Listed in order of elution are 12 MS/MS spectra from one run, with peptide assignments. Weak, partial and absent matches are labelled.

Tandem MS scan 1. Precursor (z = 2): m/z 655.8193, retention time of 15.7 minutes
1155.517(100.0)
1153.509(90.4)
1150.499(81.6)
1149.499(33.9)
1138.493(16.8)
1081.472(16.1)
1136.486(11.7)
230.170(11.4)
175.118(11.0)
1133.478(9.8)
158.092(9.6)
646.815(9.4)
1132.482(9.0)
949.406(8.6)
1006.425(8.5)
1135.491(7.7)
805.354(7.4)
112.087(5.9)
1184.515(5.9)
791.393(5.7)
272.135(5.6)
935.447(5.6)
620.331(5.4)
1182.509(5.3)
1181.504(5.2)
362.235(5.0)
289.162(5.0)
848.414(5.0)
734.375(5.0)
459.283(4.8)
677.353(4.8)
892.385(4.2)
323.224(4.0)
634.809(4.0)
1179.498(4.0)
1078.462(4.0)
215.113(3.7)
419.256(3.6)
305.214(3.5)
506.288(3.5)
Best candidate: [TMTpro]-GGSGGGGGGSSGGR
Estimated probability: 99%
Peak identities: y1 = 175.118, y3 = 289.162, y11 = 805.354, y12 = 892.385, y13 = 949.406, b1 = 362.235, b2 = 419.256, b3 = 506.288, b5 = 620.331, b6 = 677.353, b7 = 734.375, b8 = 791.393, b9 = 848.414, b10 = 935.447, y1-NH3 = 158.092, y2-NH3 = 215.113, y3-NH3 = 272.135, parent-H2O++ = 646.815, immonium R-NH3 = 112.087, whole tag = 305.214

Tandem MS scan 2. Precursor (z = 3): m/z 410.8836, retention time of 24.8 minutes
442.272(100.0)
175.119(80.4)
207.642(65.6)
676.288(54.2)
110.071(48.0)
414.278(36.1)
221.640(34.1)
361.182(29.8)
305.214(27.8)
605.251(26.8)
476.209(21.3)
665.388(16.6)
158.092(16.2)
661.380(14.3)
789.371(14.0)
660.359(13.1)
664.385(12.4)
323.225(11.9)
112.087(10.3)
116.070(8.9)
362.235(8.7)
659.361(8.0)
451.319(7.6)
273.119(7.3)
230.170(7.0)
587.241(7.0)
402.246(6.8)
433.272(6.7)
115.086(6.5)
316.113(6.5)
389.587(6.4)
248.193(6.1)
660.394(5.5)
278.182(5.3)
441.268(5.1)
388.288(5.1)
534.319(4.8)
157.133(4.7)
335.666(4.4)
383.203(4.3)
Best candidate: [TMTpro]-HIAEDADR
Estimated probability: 99%
Peak identities: y1 = 175.119, y3 = 361.182, y4 = 476.209, y5 = 605.251, y6 = 676.288, y7 = 789.371, b1 = 442.272, b1++ = 221.640, b2++ = 278.182, y1-NH3 = 158.092, y2-NH3 = 273.119, y5-H2O = 587.241, a1 = 414.278, int(AED) = 316.113, immonium H = 110.071, immonium R-NH3 = 112.087, whole tag = 305.214

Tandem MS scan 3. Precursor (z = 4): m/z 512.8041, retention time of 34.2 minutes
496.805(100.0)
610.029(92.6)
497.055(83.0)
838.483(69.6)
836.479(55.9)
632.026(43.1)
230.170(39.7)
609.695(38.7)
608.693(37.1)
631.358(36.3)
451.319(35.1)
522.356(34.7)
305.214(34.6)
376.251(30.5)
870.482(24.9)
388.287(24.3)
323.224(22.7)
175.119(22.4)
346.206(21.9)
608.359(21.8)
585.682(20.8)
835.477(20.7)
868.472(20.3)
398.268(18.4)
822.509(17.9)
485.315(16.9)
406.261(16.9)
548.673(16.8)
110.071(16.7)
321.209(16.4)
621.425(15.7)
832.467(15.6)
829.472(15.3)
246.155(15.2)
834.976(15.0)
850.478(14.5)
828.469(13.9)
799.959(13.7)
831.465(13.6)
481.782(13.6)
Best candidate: [TMTpro]-REEM[Oxidation]K[TMTpro]EVAK[TMTpro]
Estimated probability: 50%
Peak identities: y1 = 451.319, y2 = 522.356, y3 = 621.425, parent-CH4SO++++ = 496.805, whole tag = 305.214, parent-CH4SO++++ M+1 = 497.055

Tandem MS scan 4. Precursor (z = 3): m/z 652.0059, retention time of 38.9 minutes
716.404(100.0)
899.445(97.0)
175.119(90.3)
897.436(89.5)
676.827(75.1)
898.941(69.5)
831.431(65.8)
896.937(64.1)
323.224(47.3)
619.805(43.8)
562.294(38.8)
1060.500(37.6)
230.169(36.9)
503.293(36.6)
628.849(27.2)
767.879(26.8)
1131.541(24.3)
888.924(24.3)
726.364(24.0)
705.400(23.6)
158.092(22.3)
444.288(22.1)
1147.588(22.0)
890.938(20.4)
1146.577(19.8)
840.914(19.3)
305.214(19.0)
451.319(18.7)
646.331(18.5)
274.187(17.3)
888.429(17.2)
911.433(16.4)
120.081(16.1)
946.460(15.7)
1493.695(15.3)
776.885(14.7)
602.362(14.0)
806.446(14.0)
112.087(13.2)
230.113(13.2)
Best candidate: [TMTpro]-RFNTANDDNVTQVR
Estimated probability: 99%
Peak identities: y1 = 175.119, y2 = 274.187, y4 = 503.293, y5 = 602.362, y6 = 716.404, y7 = 831.431, y8 = 946.460, y9 = 1060.500, y10 = 1131.541, y13 = 1493.695, b7++ = 562.294, b8++ = 619.805, b9++ = 676.827, b10++ = 726.364, b11++ = 776.885, b12++ = 840.914, y1-NH3 = 158.092, b3-NH3 = 705.400, b4-NH3 = 806.446, b11-H2O++ = 767.879, parent-NH3+++ = 646.331, int(TQ) = 230.113, immonium R-NH3 = 112.087, immonium F = 120.081, whole tag = 305.214

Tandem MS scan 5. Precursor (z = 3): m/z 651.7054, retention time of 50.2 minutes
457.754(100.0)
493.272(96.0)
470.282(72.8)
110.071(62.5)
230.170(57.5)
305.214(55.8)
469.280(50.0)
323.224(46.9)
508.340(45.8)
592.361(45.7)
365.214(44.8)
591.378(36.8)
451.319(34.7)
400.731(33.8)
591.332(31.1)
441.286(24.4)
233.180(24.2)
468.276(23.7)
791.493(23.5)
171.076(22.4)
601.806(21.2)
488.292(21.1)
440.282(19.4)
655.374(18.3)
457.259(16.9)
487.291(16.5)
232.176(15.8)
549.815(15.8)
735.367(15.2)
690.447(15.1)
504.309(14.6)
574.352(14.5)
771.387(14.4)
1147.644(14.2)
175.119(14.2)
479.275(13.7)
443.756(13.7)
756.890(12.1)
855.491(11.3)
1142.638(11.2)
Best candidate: [TMTpro]-SVTHANALTVM[Oxidation]GK[TMTpro]
Estimated probability: 99%
Peak identities: y1 = 451.319, y2 = 508.340, y3 = 655.374, y5 = 855.491, b3 = 592.361, b4++ = 365.214, b5++ = 400.731, b6++ = 457.754, b7++ = 493.272, b8++ = 549.815, y3-CH4SO = 591.378, y4-CH4SO = 690.447, y5-CH4SO = 791.493, b3-H2O = 574.352, b9-H2O++ = 591.332, immonium H = 110.071, whole tag = 305.214

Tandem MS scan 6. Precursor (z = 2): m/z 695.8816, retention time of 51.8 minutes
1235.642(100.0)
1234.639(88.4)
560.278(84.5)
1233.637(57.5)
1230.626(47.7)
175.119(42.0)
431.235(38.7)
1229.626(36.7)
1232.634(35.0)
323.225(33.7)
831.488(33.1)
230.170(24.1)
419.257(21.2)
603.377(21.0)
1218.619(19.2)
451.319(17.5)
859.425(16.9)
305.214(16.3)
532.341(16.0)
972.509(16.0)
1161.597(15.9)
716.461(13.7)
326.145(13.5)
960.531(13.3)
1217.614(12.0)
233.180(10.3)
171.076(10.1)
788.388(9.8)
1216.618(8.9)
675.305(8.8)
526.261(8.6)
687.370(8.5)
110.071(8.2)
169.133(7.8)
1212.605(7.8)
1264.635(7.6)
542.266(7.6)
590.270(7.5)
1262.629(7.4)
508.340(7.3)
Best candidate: [TMTpro]-NLALDEAGQR
Estimated probability: 99%
Peak identities: y1 = 175.119, y4 = 431.235, y5 = 560.278, y6 = 675.305, y7 = 788.388, y8 = 859.425, y9 = 972.509, b1 = 419.257, b2 = 532.341, b3 = 603.377, b4 = 716.461, b5 = 831.488, b6 = 960.531, y5-H2O = 542.266, parent-NH3++ = 687.370, whole tag = 305.214

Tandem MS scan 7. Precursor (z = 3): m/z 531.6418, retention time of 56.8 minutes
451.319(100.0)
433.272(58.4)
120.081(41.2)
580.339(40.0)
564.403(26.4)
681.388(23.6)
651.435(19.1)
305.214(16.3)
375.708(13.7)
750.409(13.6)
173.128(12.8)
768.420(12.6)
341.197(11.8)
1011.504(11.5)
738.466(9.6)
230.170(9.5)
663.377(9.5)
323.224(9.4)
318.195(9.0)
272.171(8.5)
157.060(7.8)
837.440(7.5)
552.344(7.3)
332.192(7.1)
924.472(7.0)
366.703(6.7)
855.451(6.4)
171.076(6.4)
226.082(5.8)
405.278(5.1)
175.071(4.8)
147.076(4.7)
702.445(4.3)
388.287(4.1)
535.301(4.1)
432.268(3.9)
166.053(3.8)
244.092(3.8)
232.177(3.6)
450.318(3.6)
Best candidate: [TMTpro]-QFTSSSSIK[TMTpro]
Estimated probability: 99%
Peak identities: y1 = 451.319, y2 = 564.403, y3 = 651.435, y4 = 738.466, b1 = 433.272, b2 = 580.339, b3 = 681.388, b4 = 768.420, b5 = 855.451, b3-H2O = 663.377, b4-H2O = 750.409, b5-H2O = 837.440, b6-H2O = 924.472, b7-H2O = 1011.504, a1 = 405.278, a2 = 552.344, int(SS-CO) = 147.076, int(SS-H2O) = 157.060, int(SS) = 175.071, immonium F = 120.081, whole tag = 305.214

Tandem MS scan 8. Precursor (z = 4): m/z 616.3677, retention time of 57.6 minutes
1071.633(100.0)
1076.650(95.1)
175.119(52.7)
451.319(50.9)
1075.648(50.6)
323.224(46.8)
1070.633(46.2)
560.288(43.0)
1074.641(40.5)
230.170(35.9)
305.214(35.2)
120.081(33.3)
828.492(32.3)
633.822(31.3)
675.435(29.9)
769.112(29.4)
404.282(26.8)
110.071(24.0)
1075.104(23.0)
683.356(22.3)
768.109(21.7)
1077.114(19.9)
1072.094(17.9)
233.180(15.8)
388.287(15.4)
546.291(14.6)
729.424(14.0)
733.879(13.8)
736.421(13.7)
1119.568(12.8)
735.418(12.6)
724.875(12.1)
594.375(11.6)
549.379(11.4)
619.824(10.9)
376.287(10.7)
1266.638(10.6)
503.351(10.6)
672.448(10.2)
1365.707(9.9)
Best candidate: [TMTpro]-RTNAENEFVTIK[TMTpro]K[TMTpro]
Estimated probability: 90%
Peak identities: y1 = 451.319, y4++ = 549.379, y6++ = 672.448, b7 = 1119.568, b7++ = 560.288, b8 = 1266.638, b8++ = 633.822, b9 = 1365.707, b9++ = 683.356, b10++ = 733.879, b4-H2O = 729.424, b10-H2O++ = 724.875, immonium F = 120.081, whole tag = 305.214

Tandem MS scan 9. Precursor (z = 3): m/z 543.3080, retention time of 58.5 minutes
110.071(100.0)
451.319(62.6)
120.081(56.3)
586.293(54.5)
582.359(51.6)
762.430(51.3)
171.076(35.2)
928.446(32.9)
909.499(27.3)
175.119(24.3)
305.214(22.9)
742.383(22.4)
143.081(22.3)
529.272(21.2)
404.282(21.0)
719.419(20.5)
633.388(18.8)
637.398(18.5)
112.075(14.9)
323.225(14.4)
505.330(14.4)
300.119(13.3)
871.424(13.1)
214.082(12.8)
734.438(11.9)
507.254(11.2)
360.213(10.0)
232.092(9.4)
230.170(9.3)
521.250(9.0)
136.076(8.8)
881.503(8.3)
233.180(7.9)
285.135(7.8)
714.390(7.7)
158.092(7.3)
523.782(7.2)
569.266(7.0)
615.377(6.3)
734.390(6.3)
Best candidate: [TMTpro]-VTQEFHMK[TMTpro]
Estimated probability: 99%
Peak identities: y1 = 451.319, y2 = 582.359, y3 = 719.419, y3++ = 360.213, b1 = 404.282, b2 = 505.330, b3 = 633.388, b4 = 762.430, b5 = 909.499, b6++ = 523.782, b3-H2O = 615.377, a4 = 734.438, a5 = 881.503, int(FH) = 285.135, immonium H = 110.071, immonium F = 120.081, whole tag = 305.214

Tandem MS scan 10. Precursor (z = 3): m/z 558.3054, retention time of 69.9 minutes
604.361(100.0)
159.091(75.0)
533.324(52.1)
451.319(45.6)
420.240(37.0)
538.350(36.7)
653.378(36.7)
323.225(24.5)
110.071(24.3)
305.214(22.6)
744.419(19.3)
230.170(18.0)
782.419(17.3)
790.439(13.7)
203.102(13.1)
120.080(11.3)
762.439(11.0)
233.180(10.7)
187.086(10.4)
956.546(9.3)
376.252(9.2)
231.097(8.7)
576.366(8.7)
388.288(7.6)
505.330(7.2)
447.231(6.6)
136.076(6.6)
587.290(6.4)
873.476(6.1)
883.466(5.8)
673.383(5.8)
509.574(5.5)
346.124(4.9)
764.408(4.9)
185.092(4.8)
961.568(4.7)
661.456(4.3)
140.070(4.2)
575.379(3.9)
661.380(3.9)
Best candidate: [TMTpro]-DIAWTEDSK[TMTpro]
Estimated probability: 99%
Peak identities: y1 = 451.319, y2 = 538.350, y3 = 653.378, y4 = 782.419, y5 = 883.466, b1 = 420.240, b2 = 533.324, b3 = 604.361, b4 = 790.439, y4-H2O = 764.408, b5-H2O = 873.476, a2 = 505.330, a3 = 576.366, int(TE-CO) = 203.102, int(TE) = 231.097, int(TED) = 346.124, immonium W = 159.091, whole tag = 305.214

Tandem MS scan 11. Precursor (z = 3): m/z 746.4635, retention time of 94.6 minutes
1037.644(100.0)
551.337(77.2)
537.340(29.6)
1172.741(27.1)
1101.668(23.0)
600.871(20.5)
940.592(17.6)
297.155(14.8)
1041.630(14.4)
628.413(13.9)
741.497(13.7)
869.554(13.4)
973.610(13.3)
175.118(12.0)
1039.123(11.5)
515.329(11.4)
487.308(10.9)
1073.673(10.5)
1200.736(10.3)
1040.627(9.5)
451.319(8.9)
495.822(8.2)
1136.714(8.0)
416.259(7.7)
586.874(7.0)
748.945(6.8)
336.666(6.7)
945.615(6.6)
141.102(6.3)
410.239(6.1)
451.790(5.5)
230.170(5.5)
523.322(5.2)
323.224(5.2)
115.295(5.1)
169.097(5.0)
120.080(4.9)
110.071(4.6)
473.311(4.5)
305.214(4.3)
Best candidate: [TMTpro]-RLTVGAAQVPAQLLVGALR
Estimated probability: 99%
Peak identities: y1 = 175.118, y4 = 416.259, y5 = 515.329, y6 = 628.413, y7 = 741.497, y8 = 869.554, y9 = 940.592, y10 = 1037.644, y11 = 1136.714, b6++ = 451.790, b7 = 973.610, b7++ = 487.308, b8 = 1101.668, b8++ = 551.337, b9 = 1200.736, b9++ = 600.871, b12++ = 748.945, a7 = 945.615, a8 = 1073.673, a9 = 1172.741, int(PA-CO) = 141.102, int(PA) = 169.097, int(PAQ) = 297.155, int(PAQL) = 410.239, int(PAQLL) = 523.322, whole tag = 305.214

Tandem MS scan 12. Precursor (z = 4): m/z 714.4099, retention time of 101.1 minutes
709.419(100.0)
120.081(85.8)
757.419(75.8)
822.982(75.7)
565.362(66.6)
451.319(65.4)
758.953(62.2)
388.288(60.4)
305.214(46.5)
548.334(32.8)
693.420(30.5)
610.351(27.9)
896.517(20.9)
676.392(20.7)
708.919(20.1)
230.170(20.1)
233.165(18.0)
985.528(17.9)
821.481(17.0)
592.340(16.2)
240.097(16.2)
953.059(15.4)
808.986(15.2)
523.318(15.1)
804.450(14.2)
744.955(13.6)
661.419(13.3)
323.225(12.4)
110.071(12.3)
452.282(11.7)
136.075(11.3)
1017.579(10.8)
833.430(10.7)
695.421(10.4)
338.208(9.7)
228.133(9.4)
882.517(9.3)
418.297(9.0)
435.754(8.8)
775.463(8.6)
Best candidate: [TMTpro]-FASFIDK[TMTpro]VQFLEQQNK[TMTpro]
Estimated probability: 99%
Peak identities: y1 = 451.319, y2 = 565.362, y3 = 693.420, y4 = 821.481, b1 = 452.282, b2 = 523.318, b3 = 610.351, b4 = 757.419, b6 = 985.528, b7++ = 709.419, b8++ = 758.953, b9++ = 822.982, b10++ = 896.517, b11++ = 953.059, b12++ = 1017.579, y2-NH3 = 548.334, y3-NH3 = 676.392, y4-NH3 = 804.450, b3-H2O = 592.340, int(VQ) = 228.133, int(IDK[TMTpro]) = 661.419, int(DK[TMTpro]VQ) = 775.463, immonium F = 120.081, whole tag = 305.214

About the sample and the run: In terms of species, the sample is from Homo sapiens. Proteins were proteolysed with trypsin. Instrument: Orbitrap Exploris 480; fragmentation: HCD.